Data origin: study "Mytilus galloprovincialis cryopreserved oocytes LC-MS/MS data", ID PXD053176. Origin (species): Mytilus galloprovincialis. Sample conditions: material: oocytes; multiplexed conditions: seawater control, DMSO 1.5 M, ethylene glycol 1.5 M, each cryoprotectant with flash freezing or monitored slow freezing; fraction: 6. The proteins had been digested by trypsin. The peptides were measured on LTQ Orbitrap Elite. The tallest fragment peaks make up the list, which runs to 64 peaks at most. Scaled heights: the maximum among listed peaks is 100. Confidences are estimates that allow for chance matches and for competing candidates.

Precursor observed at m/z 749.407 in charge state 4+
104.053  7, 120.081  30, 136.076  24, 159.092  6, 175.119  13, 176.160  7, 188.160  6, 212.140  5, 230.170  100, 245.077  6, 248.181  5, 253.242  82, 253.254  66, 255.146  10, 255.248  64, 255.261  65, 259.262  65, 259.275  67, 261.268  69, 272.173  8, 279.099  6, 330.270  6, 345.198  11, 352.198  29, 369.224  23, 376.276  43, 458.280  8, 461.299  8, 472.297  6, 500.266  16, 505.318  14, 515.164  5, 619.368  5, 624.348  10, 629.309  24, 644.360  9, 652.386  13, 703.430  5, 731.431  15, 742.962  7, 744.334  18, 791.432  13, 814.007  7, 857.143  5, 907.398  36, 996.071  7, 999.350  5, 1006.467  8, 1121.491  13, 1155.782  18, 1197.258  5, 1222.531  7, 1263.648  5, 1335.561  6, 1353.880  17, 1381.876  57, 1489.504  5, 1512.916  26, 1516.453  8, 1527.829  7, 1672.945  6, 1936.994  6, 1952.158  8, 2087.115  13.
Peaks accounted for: {"y1": 175.119, "y2": 272.173, "y3": 369.224, "y4": 500.266, "y5": 629.309, "y6": 744.334, "y7": 907.398, "y8": 1006.467, "y9": 1121.491, "y10": 1222.531, "b4": 1155.782, "b6": 1381.876, "b6+++": 461.299, "b7": 1512.916, "y2-NH3": 255.146, "y3-NH3": 352.198, "a6": 1353.880, "Imm-M": 104.053, "Imm-F": 120.081, "Imm-Y": 136.076, "tag ion": 230.170}
Candidate: (tmt)-K(tmt)K(tmt)PNPEMLFTDVYDEMPPR
Probability correct: 99%
Other candidates: none found
PTMs: a TMT 6/10/11-plex tag on the N-terminus, a TMT 6/10/11-plex tag on K1 and a TMT 6/10/11-plex tag on K2
Formula: C127[13C]12H219N28[15N]3O37S2
Calculated mass: 2993.5963 Da
Matched intensity: 39%
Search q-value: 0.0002
From protein: 2-oxoisovalerate dehydrogenase subunit alpha (MGAL_10B037925, A0A8B6FVV4)
Organism: Mytilus galloprovincialis
Measured neutral mass: 2993.599 Da
Residues the ladder does not order: K1-N4, P5-E6, L8-F9